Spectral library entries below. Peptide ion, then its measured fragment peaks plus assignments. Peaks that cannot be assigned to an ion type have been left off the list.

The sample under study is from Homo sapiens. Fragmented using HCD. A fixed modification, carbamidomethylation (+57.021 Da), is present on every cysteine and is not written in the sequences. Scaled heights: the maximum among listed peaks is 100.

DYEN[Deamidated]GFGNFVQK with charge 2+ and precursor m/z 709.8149
101.071 / 3 "immonium Q", 102.055 / 13 "immonium E", 120.081 / 22 "immonium F",
129.102 / 21 "y1-H2O", 130.086 / 9 "y1-NH3", 136.075 / 25 "immonium Y",
147.113 / 22 "y1", 217.082 / 5 "internal-EN[Deamidated]-CO", 227.066 / 3 "internal-EN[Deamidated]-H2O",
228.134 / 21 "internal-VQ", 245.076 / 3 "internal-EN[Deamidated]", 251.102 / 100 "a2",
257.159 / 4 "y2-H2O", 258.144 / 13 "y2-NH3", 275.171 / 11 "y2",
279.097 / 31 "b2", 374.239 / 9 "y3", 408.139 / 6 "b3",
521.309 / 8 "y4", 692.378 / 20 "y6", 839.433 / 6 "y7",
896.465 / 16 "y8", 994.475 / 2 "y9-NH3", 1011.493 / 26 "y9",
1122.519 / 2 "y10-H2O", 1123.505 / 2 "y10-NH3", 1140.531 / 11 "y10"
Reliability: 99%

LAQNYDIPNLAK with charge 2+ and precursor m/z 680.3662
101.072 / 32 "immonium Q", 129.103 / 31 "y1-H2O", 130.087 / 12 "y1-NH3",
136.076 / 24 "immonium Y", 147.113 / 19 "y1", 157.134 / 26 "a2",
185.129 / 26 "b2", 200.103 / 10 "internal-AQ", 200.139 / 4 "y2-H2O",
201.124 / 6 "y2-NH3", 212.103 / 8 "internal-PN", 218.151 / 11 "y2",
228.135 / 5 "internal-NL", 229.119 / 2 "internal-DI", 243.109 / 10 "internal-QN",
278.114 / 2 "internal-NY", 313.187 / 9 "b3", 314.147 / 6 "internal-AQN",
325.188 / 15 "internal-IPN", 331.234 / 7 "y3", 393.141 / 2 "internal-NYD",
396.225 / 11 "internal-PNLA", 410.205 / 2 "b4-NH3", 427.228 / 3 "b4",
445.276 / 5 "y4", 525.305 / 4 "y5-NH3", 542.330 / 100 "y5",
579.301 / 24 "y10-H2O 2+", 590.295 / 2 "b5", 655.416 / 22 "y6",
770.442 / 34 "y7", 933.507 / 26 "y8", 1030.523 / 5 "y9-NH3",
1047.549 / 31 "y9", 1158.580 / 8 "y10-NH3", 1175.601 / 2 "y10"
Reliability: 99%